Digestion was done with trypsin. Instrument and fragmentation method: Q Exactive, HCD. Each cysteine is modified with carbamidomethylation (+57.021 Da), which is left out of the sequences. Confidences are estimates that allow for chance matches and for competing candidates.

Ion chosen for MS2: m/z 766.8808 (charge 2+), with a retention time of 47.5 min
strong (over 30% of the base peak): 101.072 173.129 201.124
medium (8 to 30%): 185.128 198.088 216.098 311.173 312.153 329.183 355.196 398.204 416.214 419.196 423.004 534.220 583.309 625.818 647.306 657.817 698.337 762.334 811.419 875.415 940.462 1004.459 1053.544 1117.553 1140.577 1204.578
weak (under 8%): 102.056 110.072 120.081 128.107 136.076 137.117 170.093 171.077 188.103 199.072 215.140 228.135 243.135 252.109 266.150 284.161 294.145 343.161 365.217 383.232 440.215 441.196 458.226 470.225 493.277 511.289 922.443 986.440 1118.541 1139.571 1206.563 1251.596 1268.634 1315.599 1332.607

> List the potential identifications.
1) TVQSLEIDLDSM[+15.9949]R[+10.0083] [0.99]

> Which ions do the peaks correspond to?
imm Q = 101.072, imm E = 102.056, a2 = 173.129, y1 = 185.128, QS-CO internal = 188.103, QS-H2O internal = 198.088, b2 = 201.124, LE-CO internal = 215.140, QS internal = 216.098, VQ internal = 228.135, LE internal = 243.135, b3-H2O = 311.173, b3-NH3 = 312.153, b3 = 329.183, y3-CH4SO = 355.196, b4-H2O = 398.204, b4 = 416.214, y3 = 419.196, QSLE internal = 458.226, y4-CH4SO = 470.225, b5-H2O = 511.289, y4 = 534.220, y5-CH4SO = 583.309, y5 = 647.306, y11-H2O^2+ = 657.817, y6-CH4SO = 698.337, y6 = 762.334, y7-CH4SO = 811.419, y7 = 875.415, y8-CH4SO = 940.462, y8 = 1004.459, y9-CH4SO = 1053.544, y9 = 1117.553, y10-CH4SO = 1140.577, y10 = 1204.578, y11-CH4SO = 1268.634, y11-NH3 = 1315.599